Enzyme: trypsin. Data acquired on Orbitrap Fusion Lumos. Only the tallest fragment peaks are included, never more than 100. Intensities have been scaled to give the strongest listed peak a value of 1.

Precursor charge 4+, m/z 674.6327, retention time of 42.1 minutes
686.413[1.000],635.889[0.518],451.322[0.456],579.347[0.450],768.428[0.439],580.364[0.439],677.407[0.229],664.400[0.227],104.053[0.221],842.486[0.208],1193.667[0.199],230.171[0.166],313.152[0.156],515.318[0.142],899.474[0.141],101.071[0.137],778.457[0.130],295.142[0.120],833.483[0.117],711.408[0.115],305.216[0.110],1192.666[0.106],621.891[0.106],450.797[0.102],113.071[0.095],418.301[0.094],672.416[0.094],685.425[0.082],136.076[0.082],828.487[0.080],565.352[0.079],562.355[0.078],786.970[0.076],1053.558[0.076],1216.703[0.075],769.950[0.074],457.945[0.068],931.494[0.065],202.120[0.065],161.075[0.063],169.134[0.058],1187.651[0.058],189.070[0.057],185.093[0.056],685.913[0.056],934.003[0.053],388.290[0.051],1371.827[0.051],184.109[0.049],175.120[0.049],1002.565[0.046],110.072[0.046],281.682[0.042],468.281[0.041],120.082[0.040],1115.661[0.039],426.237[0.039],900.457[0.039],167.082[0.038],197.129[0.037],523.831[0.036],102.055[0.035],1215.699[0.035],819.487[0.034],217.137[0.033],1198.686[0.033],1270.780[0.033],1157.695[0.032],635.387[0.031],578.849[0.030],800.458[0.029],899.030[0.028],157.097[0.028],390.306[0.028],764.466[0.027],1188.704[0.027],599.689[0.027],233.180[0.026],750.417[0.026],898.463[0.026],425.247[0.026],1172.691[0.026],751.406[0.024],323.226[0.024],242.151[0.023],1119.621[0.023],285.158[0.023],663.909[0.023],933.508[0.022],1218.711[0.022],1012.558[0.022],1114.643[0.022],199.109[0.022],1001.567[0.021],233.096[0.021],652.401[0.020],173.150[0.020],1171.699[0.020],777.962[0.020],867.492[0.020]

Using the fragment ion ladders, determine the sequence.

Precursor m/z 674.6327, charge 4+, neutral mass 2694.502 Da.

Here is the y series, read from the C-terminus and starting from water plus a proton (19.018):
y1 451.322: +432.304 = K(+304.21)
y2 580.364: +129.042 = E
y3 711.408: +131.044 = M
y4 768.428: +57.020 = G
y5 899.474: +131.046 = M
y6 1012.558: +113.084 = L/I
How far from the last y ion to MH+? 1682.95 = a gap, left open

b series, N-terminal end first, starting from the mass of a proton (1.007):
b1 468.281: +467.274 = Y with the terminal +304.21
b? 1157.695: +689.414 = a gap, left open
b? 1270.780: +113.085 = L/I
b? 1371.827: +101.047 = T

From b 1371.827, y 1012.558 and the neutral mass: 312.13 = a gap, left open

These singly charged ions give only part of the sequence: (tmtpro)-Y<689.414>LT<312.13>LMGMEK(tmtpro). I and L are not distinguished.

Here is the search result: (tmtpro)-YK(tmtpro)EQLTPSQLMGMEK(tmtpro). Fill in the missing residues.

- K(tmtpro)EQ: calculated 689.403, observed 689.414
- PSQ: calculated 312.143, observed 312.13
The peptide's calculated mass is 2694.491 Da.

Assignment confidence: 99%
What each peak is:
686.413	b(6) 2+
635.889	b(5) 2+
451.322	y(1)
579.347	b(4) 2+
768.428	y(4)
580.364	y(2)
677.407	b(6)-H2O 2+
104.053	M immonium
842.486	b(9) 2+
313.152	int PSQ
515.318	b(3) 2+
899.474	y(5)
101.071	Q immonium
778.457	b(8) 2+
295.142	int PSQ-H2O
833.483	b(9)-H2O 2+
711.408	y(3)
305.216	tag ion
450.797	b(2) 2+
136.076	Y immonium
562.355	y(2)-H2O
769.950	b(8)-NH3 2+
161.075	int MG-CO
189.070	int MG
185.093	int PS
1371.827	b(6)
281.682	y(2)-H2O 2+
468.281	b(1)
426.237	int PSQL
167.082	int PS-H2O
102.055	E immonium
1270.780	b(5)
1157.695	b(4)
899.030	b(10) 2+
157.097	int PS-CO
750.417	y(4)-H2O
898.463	y(13) 2+
751.406	y(4)-NH3
242.151	int QL
1012.558	y(6)
199.109	int TP